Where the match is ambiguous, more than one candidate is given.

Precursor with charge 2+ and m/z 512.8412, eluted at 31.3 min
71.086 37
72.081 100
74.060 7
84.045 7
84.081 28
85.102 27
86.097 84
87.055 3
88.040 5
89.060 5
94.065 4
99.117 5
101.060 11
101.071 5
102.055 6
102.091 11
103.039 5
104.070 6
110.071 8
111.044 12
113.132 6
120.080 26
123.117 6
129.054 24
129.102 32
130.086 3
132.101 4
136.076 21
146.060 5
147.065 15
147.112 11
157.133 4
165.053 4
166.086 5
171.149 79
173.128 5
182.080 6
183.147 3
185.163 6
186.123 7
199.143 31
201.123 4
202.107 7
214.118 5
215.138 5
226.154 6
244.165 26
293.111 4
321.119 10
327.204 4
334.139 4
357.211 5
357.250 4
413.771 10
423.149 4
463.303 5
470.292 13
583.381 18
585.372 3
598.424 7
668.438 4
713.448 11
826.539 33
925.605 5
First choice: VVLDKLLPK
Reliability: 99%
Competing matches: none close
Modified residues: none
Chemical formula: C49H89N11O12
Calculated mass: 1023.6692 Da
Mass error: -1.3 ppm
Bond coverage: 7 of 8
Protein match: SWI/SNF-related matrix-associated actin-dependent regulator of chromatin subfamily A member 5 (SMARCA5, O60264)
Position in protein: 486-494
Protein's organism: Homo sapiens
Measured neutral mass: 1023.668 Da
Order taken from the database: K5-L6
Fragment annotation:
71.086 37 unassigned
72.081 100 immonium V
74.060 7 unassigned
84.045 7 unassigned
84.081 28 immonium K-NH3
85.102 27 unassigned
86.097 84 immonium L/I
87.055 3 unassigned
88.040 5 immonium D
89.060 5 unassigned
94.065 4 unassigned
99.117 5 unassigned
101.060 11 unassigned
101.071 5 unassigned
102.055 6 unassigned
102.091 11 unassigned
103.039 5 unassigned
104.070 6 unassigned
110.071 8 unassigned
111.044 12 unassigned
113.132 6 unassigned
120.080 26 unassigned
123.117 6 unassigned
129.054 24 unassigned
129.102 32 y1-H2O
130.086 3 y1-NH3
132.101 4 unassigned
136.076 21 unassigned
146.060 5 unassigned
147.065 15 unassigned
147.112 11 y1
157.133 4 unassigned
165.053 4 unassigned
166.086 5 unassigned
171.149 79 a2
173.128 5 unassigned
182.080 6 unassigned
183.147 3 unassigned
185.163 6 unassigned
186.123 7 unassigned
199.143 31 b2
201.123 4 unassigned
202.107 7 unassigned
214.118 5 unassigned
215.138 5 unassigned
226.154 6 y2-H2O
244.165 26 y2
293.111 4 unassigned
321.119 10 unassigned
327.204 4 unassigned
334.139 4 unassigned
357.211 5 internal LDK
357.250 4 y3
413.771 10 y7++
423.149 4 unassigned
463.303 5 y8++
470.292 13 internal LDKL
583.381 18 unassigned
585.372 3 unassigned
598.424 7 y5
668.438 4 b6
713.448 11 y6
826.539 33 y7
925.605 5 y8

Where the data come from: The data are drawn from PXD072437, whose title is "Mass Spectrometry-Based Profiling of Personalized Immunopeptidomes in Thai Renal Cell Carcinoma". The sample was sourced from Homo sapiens. Tissue pulverised and lysed; HLA class I complexes immunopurified with W6/32 antibody on Protein G; peptides eluted in 10% acetic acid; offline RP-HPLC into 11 pooled fractions; nano LC-MS/MS on Q Exactive, label-free. The sample: material: kidney tumour tissue; clinical group: renal cell carcinoma; extract: HLA class I immunopeptides (W6/32 immunoprecipitation); fraction: 4. The peptides were not produced by a protease digestion step. Instrument used: Q Exactive HF.